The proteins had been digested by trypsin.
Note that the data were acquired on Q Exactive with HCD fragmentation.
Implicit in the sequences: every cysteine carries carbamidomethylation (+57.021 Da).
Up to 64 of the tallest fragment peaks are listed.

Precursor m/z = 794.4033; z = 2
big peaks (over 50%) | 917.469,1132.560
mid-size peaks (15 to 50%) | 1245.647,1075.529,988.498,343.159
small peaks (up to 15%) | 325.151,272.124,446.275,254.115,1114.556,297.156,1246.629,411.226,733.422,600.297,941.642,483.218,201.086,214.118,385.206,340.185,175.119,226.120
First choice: EAAALGSAPSATDTVAR (99%)
Mods: none; Chemical formula: C65H110N20O26; Calculated mass: 1586.7900 Da; Mass error: +1.3 ppm; Intensity explained: 91%; Measured neutral mass: 1586.792 Da
Fragment ions: 175.119 [y1], 201.086 [b2], 214.118 [internal AAA], 254.115 [b3-H2O], 272.124 [b3], 325.151 [b4-H2O], 343.159 [b4], 446.275 [y4], 600.297 [b7], 917.469 [y9], 988.498 [y10], 1075.529 [y11], 1114.556 [y12-H2O], 1132.560 [y12], 1245.647 [y13]